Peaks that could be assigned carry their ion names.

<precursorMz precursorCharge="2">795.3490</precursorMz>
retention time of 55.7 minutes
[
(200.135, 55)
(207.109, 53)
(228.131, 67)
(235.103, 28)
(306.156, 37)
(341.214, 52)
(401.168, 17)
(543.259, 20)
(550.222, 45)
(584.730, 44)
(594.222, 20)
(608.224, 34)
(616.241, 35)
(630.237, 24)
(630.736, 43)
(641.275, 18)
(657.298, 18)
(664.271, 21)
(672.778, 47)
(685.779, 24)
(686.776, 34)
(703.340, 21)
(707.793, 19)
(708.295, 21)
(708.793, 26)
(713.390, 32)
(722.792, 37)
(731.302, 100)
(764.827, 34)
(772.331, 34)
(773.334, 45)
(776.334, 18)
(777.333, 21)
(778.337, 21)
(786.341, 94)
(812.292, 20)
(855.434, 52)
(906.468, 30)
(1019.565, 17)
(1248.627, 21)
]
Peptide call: not identified
Measured neutral mass: 1588.683 Da

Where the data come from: The enzyme used for digestion was trypsin. Spectrometer: impact II.